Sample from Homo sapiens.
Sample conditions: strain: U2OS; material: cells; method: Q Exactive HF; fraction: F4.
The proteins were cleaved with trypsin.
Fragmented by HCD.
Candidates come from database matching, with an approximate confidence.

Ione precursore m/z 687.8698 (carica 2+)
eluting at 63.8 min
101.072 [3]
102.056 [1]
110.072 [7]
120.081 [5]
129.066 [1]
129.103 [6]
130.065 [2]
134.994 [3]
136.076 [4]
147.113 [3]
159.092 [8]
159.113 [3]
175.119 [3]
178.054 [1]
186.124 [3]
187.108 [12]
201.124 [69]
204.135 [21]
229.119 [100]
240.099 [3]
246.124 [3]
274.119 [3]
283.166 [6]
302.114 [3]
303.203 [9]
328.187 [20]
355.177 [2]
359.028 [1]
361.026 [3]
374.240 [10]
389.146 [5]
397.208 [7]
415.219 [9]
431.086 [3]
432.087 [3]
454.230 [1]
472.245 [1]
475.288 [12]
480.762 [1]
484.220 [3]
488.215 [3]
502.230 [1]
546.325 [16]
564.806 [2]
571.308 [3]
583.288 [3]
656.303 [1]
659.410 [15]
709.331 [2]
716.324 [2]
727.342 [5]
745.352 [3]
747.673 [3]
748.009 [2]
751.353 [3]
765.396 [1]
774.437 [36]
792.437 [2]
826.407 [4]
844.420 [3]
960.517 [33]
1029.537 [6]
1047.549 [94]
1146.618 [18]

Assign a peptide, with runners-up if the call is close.
DLVSWDLATAVGK (prob. 99%)

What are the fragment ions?
147.113,y1
204.135,y2
303.203,y3
374.240,y4
475.288,y5
546.325,y6
659.410,y7
774.437,y8
960.517,y9
480.762,y9^2
1047.549,y10
1146.618,y11
229.119,b2
328.187,b3
415.219,b4
716.324,b6
129.103,y1-H2O
186.124,y2-H2O
187.108,y2-NH3
472.245,y9-NH3^2
1029.537,y10-H2O
564.806,y11-H2O^2
397.208,b4-H2O
583.288,b5-H2O
201.124,a2
246.124,int. SW-CO
274.119,int. SW
302.114,int. WD
389.146,int. SWD
488.215,int. VSWD
502.230,int. SWDL
159.092,Imm-W

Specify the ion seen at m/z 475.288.
The peak at m/z 475.288 comes from y5, that is, the last 5 residues (TAVGK), charge 1+.

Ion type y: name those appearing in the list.
y1, y2, y3, y4, y5, y6, y7, y8, y9, y10 and y11.

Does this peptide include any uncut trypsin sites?
Zero missed sites.

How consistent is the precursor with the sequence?
The calculated m/z comes out at 687.8668, for an error of +4.3 ppm.